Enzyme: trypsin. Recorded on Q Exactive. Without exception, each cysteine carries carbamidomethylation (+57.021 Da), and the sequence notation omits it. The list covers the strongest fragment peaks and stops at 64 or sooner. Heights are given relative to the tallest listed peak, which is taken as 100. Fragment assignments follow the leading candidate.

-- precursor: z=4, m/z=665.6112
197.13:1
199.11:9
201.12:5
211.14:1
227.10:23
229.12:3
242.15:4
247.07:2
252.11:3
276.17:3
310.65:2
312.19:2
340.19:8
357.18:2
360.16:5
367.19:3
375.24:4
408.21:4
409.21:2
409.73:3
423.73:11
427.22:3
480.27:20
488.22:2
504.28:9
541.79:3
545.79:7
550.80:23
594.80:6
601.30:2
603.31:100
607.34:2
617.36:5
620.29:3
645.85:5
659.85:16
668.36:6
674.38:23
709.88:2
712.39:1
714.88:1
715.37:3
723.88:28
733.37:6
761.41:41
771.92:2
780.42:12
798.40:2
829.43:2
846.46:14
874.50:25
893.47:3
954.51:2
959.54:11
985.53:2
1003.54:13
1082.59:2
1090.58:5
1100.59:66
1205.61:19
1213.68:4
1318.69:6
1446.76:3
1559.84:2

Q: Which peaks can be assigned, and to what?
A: 276.17 y(2), 375.24 y(3), 504.28 y(4), 617.36 y(5), 674.38 y(6), 761.41 y(7), 874.50 y(8), 1003.54 y(9), 1100.59 y(10), 550.80 y(10) 2+, 1213.68 y(11), 607.34 y(11) 2+, 252.11 b(2), 408.21 b(3), 620.29 b(5), 310.65 b(5) 2+, 733.37 b(6), 367.19 b(6) 2+, 846.46 b(7), 423.73 b(7) 2+, 959.54 b(8), 480.27 b(8) 2+, 1090.58 b(9), 545.79 b(9) 2+, 1205.61 b(10), 603.31 b(10) 2+, 1318.69 b(11), 659.85 b(11) 2+, 1446.76 b(12), 723.88 b(12) 2+, 1559.84 b(13), 780.42 b(13) 2+, 893.47 b(15) 2+, 985.53 y(9)-H2O, 1082.59 y(10)-H2O, 541.79 y(10)-H2O 2+, 829.43 b(7)-NH3, 594.80 b(10)-NH3 2+, 714.88 b(12)-H2O 2+, 199.11 int. PE-CO, 201.12 int. IS, 211.14 int. LP, 227.10 int. PE, 229.12 int. DL, 242.15 int. IQ, 247.07 int. MD, 340.19 int. LPE, 357.18 int. DIQ, 360.16 int. LMD, 427.22 int. PEIS, 488.22 int. MDIQ

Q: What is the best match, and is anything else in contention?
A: NHRPDLILMDIQLPEISGLEVTR (99%)

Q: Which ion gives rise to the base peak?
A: At m/z 603.31: b(10) 2+, corresponding to the first 10 residues (NHRPDLILMD), charge 2+.

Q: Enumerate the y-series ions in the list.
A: y2, y3, y4, y5, y6, y7, y8, y9, y10 and y11.

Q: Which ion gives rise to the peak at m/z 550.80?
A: The peak at m/z 550.80 is y(10) 2+: the last 10 residues (PEISGLEVTR), charge 2+.